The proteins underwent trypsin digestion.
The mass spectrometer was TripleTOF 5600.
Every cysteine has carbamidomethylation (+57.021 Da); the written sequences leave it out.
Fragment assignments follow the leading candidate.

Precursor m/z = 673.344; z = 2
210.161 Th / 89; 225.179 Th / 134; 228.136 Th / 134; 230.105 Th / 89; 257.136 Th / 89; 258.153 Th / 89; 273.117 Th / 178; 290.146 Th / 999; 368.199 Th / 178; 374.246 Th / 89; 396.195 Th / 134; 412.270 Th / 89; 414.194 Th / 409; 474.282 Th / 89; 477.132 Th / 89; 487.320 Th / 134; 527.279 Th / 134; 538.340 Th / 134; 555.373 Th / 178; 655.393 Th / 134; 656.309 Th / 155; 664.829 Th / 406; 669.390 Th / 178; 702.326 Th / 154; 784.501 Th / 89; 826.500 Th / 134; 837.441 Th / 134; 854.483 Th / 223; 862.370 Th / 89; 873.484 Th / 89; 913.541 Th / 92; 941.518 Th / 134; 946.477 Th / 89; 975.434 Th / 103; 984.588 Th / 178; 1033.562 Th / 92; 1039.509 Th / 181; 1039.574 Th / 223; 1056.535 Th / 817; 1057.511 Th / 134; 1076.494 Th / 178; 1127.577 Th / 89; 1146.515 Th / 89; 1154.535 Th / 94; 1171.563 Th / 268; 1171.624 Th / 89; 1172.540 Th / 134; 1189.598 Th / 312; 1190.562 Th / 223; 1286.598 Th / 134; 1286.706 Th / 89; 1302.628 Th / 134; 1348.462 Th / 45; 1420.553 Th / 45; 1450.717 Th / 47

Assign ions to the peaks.
273.117 (y2-NH3); 290.146 (y2); 538.340 (b5-NH3); 664.829 (prec-NH3^2); 854.483 (b8); 862.370 (y8); 941.518 (b9); 975.434 (y9); 1039.509 (b10-NH3); 1056.535 (b10); 1076.494 (y10); 1154.535 (b11-NH3); 1171.563 (b11); 1172.540 (y11-NH3); 1189.598 (y11)

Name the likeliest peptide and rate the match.
RLTLANGQSDDR
Confidence: 99%

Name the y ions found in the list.
y2, y8, y9, y10 and y11.

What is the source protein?
Collagen alpha-2(VI) chain (A0A8K9Y5T1), residues 856 to 867; number of other genes with the same peptide: 6.